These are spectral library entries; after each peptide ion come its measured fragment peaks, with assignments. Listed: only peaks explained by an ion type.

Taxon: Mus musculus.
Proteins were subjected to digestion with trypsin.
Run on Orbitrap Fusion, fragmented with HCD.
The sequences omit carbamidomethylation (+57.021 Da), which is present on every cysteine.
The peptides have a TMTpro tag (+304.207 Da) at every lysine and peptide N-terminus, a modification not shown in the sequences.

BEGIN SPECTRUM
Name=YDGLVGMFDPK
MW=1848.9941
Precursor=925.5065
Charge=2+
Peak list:
120.082[6.1] = imm(F)
136.076[11.5] = imm(Y)
305.217[11.6] = intact tag
440.285[7.6] = a1
451.324[21.7] = y1
468.282[13.5] = b1
548.377[100.0] = y2
583.311[19.7] = b2
640.328[12.6] = b3
753.416[23.2] = b4
852.484[15.0] = b5
909.504[6.8] = b6
1040.546[9.0] = b7
1187.622[7.7] = b8
1302.647[19.2] = b9
1303.649[26.8] = b9 isotope
END SPECTRUM
Probability: 0.99

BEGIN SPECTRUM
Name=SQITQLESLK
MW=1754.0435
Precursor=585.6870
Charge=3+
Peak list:
101.071[13.7] = imm(Q)
102.055[6.1] = imm(E)
305.216[14.3] = intact tag
392.247[8.3] = b1
451.322[100.0] = y1
492.309[4.9] = a2
502.295[5.2] = b2-H2O
520.307[52.4] = b2
564.406[31.8] = y2
605.396[7.4] = a3
633.391[35.3] = b3
651.438[27.3] = y3
716.428[26.1] = b4-H2O
734.440[11.5] = b4
780.479[13.4] = y4
844.487[7.2] = b5-H2O
862.497[15.9] = b5
957.581[9.4] = b6-H2O
END SPECTRUM
Probability: 0.99

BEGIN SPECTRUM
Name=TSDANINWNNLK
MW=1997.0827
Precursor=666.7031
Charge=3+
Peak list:
159.092[44.1] = imm(W)
186.088[3.6] = int. AN
200.140[3.0] = int. NI-CO
228.135[3.8] = int. NI
229.094[3.7] = int. NN
273.135[7.6] = int. NW-CO
301.130[7.4] = int. NW
305.216[8.6] = intact tag
406.264[9.2] = b1
415.172[2.8] = int. NWN
451.322[60.8] = y1
493.297[4.9] = b2
564.406[23.5] = y2
608.323[40.3] = b3
661.027[2.7] = prec-NH3(3+)
661.422[6.0] = y3-NH3
678.449[21.6] = y3
679.360[30.6] = b4
765.407[10.1] = a5
775.391[3.1] = b5-H2O
775.465[8.8] = y4-NH3
792.492[22.5] = y4
793.403[100.0] = b5
878.492[7.1] = a6
906.486[21.1] = b6
961.544[3.6] = y5-NH3
978.569[6.7] = y5
992.536[3.2] = a7
1003.503[4.2] = b7-NH3
1020.529[32.1] = b7
1075.586[3.6] = y6-NH3
1092.611[4.1] = y6
END SPECTRUM
Probability: 0.99

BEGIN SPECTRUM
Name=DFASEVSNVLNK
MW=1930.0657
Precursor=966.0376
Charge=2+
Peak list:
120.081[33.8] = imm(F)
305.216[31.9] = intact tag
420.245[34.5] = b1
451.321[100.0] = y1
565.365[38.7] = y2
638.351[41.5] = b3
678.449[48.1] = y3
854.426[59.8] = b5
953.491[50.8] = b6
978.598[26.6] = y6
1040.522[33.7] = b7
1253.633[41.5] = b9
1366.729[34.8] = b10
END SPECTRUM
Probability: 0.99

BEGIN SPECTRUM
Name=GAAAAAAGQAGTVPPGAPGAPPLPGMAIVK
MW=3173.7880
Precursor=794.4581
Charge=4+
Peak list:
226.119[22.9] = int. PGA
257.125[23.8] = int. AGQ
286.123[13.9] = int. PGM
305.217[18.3] = intact tag
308.197[16.5] = int. PPL
323.172[48.2] = int. PPGA
357.160[23.6] = int. PGMA
451.323[90.3] = y1
504.312[16.3] = b3
533.311[15.3] = int. PGAPPL
550.391[85.5] = y2
575.351[38.9] = b4
646.388[55.6] = b5
663.475[31.0] = y3
663.914[72.0] = y10(2+)
734.513[18.4] = y4
776.465[23.3] = y13(2+)
788.462[57.5] = b7
827.478[15.4] = b8-H2O
845.483[30.6] = b8
937.552[100.0] = y17(2+)
973.543[22.1] = b9
1019.629[55.3] = y7
1044.581[13.3] = b10
1184.632[16.7] = b12-H2O
1229.766[15.9] = y9
1283.706[22.6] = b13-H2O
1326.819[47.8] = y10
END SPECTRUM
Probability: 0.99

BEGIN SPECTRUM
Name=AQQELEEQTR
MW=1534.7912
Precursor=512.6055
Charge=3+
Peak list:
101.071[31.1] = imm(Q)
102.055[23.3] = imm(E)
158.092[10.8] = y1-NH3
175.119[22.9] = y1
259.140[7.2] = y2-NH3
276.167[10.7] = y2
305.215[15.3] = intact tag
348.258[12.3] = a1
376.253[100.0] = b1
387.199[7.3] = y3-NH3
404.226[20.4] = y3
476.316[6.1] = a2
504.311[66.8] = b2
515.258[6.9] = y4-H2O
533.269[43.6] = y4
632.371[34.3] = b3
644.302[14.9] = y5-H2O
662.312[74.7] = y5
744.387[10.4] = b4-NH3
761.414[28.9] = b4
775.396[50.0] = y6
886.427[9.9] = y7-H2O
904.438[24.0] = y7
END SPECTRUM
Probability: 0.99